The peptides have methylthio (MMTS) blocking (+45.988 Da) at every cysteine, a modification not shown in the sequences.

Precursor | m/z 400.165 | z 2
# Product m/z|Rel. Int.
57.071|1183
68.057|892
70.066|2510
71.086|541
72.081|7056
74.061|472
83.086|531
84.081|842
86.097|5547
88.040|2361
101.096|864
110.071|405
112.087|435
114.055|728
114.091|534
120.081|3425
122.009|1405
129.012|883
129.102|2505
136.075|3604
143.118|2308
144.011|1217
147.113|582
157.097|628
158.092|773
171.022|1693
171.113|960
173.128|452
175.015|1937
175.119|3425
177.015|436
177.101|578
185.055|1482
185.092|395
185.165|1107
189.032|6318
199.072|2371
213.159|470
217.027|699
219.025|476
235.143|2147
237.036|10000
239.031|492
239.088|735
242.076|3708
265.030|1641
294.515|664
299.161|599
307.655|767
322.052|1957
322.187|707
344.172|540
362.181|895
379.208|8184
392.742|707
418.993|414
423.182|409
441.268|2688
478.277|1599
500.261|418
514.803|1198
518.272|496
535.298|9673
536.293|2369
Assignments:
m/z 72.081: Imm-V
m/z 88.040: a1
m/z 112.087: Imm-R-NH3
m/z 120.081: Imm-F
m/z 129.102: GV-CO internal
m/z 157.097: GV internal
m/z 158.092: y1-NH3
m/z 175.119: y1
m/z 237.036: a2
m/z 265.030: b2
m/z 322.052: b3
m/z 322.187: y2
m/z 362.181: y3-NH3
m/z 379.208: y3
m/z 478.277: y4
m/z 518.272: y5-NH3
m/z 535.298: y5
Possible sequences:
1. DCGVGFR (confidence 99%)
Mods: only the fixed ones; Formula: C32H50N10O10S2; Share of listed intensity explained: 47%; From protein: Midkine (MDK, P21741); Protein's organism: Homo sapiens; Observed mass: 798.315 Da

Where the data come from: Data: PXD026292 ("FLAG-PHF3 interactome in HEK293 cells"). The sample comes from Homo sapiens. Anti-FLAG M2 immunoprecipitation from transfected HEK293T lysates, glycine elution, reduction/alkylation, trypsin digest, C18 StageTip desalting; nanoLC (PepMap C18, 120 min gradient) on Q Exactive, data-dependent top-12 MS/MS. Sample conditions: strain: HEK293T; material: cells (anti-FLAG immunoprecipitate); time: 48 h after transfection. Protease used: trypsin. Acquisition: HCD on Q Exactive.